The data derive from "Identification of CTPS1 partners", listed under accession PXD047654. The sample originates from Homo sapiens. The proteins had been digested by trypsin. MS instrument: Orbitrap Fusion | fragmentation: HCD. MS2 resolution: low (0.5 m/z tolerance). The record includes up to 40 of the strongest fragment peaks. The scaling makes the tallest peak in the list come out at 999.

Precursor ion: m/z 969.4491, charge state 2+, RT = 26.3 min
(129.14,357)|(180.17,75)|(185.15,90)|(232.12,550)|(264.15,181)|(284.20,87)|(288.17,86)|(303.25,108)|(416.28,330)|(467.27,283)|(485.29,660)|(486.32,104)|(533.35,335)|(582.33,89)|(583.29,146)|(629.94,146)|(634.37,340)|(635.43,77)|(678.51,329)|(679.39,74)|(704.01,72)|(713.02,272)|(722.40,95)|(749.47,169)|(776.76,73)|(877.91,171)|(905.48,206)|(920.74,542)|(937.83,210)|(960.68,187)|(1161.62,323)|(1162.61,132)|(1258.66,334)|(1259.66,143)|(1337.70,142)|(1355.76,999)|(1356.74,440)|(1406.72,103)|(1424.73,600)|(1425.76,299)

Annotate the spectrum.
533.35 (y5), 634.37 (y6), 749.47 (y7), 1161.62 (y11), 1258.66 (y12), 629.94 (y12^2), 1355.76 (y13), 678.51 (y13^2), 185.15 (b2), 288.17 (b3), 416.28 (b4), 583.29 (b5), 129.14 (y1-H2O), 1337.70 (y13-H2O), 1424.73 (y14-H3PO4), 713.02 (y14-H3PO4^2), 776.76 (y15-H3PO4^2), 485.29 (b5-H3PO4), 582.33 (b6-H3PO4), 679.39 (b7-H3PO4), 905.48 (b9-H3PO4), 920.74 (p-H3PO4^2), 960.68 (p-H2O^2), 486.32 (b5-H3PO4 13C), 635.43 (y6 13C), 1162.61 (y11 13C), 1259.66 (y12 13C), 1356.74 (y13 13C), 1425.76 (y14-H3PO4 13C)

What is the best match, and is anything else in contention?
  IACKS(ph)PPPESVDTPTSTK - 0.99

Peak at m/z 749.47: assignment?
m/z 749.47 represents y7, namely the last 7 residues (DTPTSTK), charge 1+.

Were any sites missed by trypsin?
The missed-cleavage count is 1, with no cut after K4.